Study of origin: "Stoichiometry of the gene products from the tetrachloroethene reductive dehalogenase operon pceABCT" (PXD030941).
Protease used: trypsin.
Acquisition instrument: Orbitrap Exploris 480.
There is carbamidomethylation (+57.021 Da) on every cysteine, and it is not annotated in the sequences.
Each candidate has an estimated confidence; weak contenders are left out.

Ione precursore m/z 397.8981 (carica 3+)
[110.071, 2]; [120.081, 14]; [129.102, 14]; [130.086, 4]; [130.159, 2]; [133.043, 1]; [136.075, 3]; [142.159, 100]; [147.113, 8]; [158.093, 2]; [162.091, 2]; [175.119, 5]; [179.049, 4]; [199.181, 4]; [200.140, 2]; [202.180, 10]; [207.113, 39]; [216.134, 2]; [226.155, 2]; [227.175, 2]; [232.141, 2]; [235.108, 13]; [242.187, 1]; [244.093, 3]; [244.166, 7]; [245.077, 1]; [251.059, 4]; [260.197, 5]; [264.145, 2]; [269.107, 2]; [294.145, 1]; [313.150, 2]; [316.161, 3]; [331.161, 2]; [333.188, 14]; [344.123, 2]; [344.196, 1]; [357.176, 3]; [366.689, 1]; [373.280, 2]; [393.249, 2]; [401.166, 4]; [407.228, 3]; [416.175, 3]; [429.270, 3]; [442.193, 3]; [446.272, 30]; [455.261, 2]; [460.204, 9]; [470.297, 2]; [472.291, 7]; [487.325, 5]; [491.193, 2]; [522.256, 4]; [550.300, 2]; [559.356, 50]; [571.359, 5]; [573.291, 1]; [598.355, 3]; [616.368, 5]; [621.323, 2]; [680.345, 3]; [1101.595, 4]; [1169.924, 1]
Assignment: KPVFVVDYPK
Assignment confidence: fairly confident
PTMs: none | Chemical formula: C59H90N12O14 | Calculated monoisotopic mass: 1190.6699 Da | Cleavages seen: 7 of 9
Matched peaks:
- y1+, 147.113
- y2+, 244.166
- y3+, 407.228
- y4+, 522.256
- y5+, 621.323
- b2+, 226.155
- b4+, 472.291
- b5+, 571.359
- y1-H2O+, 129.102
- y1-NH3+, 130.086
- b4-NH3+, 455.261
- Imm-F, 120.081
- Imm-Y, 136.075
Likely also present: SKDEIENLLK [z=3] - b2+ 216.134, y2+ 260.197, b3+ 331.161, y3+ 373.280, b4+ 460.204, y4+ 487.325, b5+ 573.291, y5+ 616.368